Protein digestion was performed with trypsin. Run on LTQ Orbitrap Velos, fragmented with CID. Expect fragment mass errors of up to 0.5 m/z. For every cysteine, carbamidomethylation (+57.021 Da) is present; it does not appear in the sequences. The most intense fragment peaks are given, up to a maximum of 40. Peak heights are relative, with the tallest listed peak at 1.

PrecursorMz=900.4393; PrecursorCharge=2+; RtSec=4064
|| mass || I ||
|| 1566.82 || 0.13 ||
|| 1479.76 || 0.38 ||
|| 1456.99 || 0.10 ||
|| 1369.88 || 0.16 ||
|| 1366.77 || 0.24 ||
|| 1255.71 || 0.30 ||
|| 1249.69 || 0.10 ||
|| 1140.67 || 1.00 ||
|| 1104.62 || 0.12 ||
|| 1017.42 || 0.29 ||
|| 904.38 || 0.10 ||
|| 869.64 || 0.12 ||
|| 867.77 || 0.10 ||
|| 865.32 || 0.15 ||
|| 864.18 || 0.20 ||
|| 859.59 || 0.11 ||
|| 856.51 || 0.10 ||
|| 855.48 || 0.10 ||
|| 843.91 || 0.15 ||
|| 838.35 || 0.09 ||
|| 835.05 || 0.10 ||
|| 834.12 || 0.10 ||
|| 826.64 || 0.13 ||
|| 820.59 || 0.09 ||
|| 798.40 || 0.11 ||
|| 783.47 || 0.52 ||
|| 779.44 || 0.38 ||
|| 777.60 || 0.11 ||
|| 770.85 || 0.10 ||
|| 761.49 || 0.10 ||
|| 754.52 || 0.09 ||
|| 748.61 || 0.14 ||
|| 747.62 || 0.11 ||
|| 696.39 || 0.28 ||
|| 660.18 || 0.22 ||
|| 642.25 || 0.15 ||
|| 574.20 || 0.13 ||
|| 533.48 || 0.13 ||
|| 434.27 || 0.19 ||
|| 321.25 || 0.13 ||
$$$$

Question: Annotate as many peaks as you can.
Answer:
321.25: y3 +SSK
434.27: y4 +L
533.48: y5 +V
696.39: y6 +Y
783.47: y7 +S
1140.67: y10 +PFL
1255.71: y11 +D
1369.88: y12 +N
779.44: y14²⁺ +TS
843.91: y15²⁺ +E
660.18: b6
904.38: b8 +PF
1017.42: b9 +L
1104.62: b10 +S
1366.77: b12 +YV
1479.76: b13 +L
1566.82: b14 +S
835.05: y15-H2O²⁺
642.25: b6-H2O

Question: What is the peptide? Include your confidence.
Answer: (+42.01)-AETSNDPFLSYVLSSK
Probability correct: 99%